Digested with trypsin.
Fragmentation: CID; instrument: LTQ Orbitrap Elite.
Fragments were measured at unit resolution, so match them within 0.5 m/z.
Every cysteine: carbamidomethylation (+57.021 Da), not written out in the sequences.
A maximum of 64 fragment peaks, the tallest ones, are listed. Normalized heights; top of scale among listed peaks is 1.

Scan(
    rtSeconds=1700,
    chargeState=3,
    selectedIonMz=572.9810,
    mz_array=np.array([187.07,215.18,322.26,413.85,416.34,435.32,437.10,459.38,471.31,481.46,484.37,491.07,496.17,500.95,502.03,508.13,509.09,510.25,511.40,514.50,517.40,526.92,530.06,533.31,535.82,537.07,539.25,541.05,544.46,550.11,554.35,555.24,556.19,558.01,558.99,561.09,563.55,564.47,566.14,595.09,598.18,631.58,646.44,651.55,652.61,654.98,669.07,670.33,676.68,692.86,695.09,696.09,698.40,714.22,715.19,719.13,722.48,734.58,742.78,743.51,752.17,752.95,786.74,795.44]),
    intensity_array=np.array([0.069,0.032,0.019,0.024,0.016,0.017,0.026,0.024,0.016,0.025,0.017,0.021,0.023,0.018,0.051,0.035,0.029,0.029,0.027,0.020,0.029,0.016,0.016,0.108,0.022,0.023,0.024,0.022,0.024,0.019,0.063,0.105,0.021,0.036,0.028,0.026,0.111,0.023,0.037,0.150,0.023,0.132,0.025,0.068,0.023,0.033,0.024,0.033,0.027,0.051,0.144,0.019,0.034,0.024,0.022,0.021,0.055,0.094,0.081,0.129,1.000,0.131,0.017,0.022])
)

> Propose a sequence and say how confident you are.
TINSLYKAGADVIHSK, confident

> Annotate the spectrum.
b2 215.18 | y8++ 413.85 | y11++ 595.09 | y12++ 651.55 | y13++ 695.09 | y6 698.40 | b14++ 742.78 | y14++ 752.17

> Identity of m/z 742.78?
m/z 742.78 is identified as b14++, representing the first 14 residues (TINSLYKAGADVIH), charge 2+.